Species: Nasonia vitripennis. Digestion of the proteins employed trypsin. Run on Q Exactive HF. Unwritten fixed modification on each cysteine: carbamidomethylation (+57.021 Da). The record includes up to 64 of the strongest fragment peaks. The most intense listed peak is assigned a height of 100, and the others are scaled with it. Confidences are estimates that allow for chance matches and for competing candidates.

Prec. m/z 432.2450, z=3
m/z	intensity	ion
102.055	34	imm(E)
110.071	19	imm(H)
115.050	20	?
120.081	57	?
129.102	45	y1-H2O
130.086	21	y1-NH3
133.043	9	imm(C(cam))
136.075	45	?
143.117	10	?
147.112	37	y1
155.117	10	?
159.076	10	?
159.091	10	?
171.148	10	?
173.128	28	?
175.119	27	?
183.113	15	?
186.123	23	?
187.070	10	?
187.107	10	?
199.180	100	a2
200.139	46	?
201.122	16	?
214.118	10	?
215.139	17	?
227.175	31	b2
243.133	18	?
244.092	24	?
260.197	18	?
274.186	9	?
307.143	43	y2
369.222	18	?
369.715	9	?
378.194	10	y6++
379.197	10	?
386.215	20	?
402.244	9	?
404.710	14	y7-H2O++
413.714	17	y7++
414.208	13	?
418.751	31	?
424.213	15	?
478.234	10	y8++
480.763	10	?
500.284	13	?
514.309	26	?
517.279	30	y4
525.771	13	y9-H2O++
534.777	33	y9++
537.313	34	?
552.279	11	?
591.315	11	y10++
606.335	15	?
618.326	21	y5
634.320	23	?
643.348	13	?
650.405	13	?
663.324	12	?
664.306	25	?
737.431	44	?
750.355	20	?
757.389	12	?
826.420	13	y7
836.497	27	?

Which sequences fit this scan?
LLLEAHTPICK [99%]

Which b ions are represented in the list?
b2.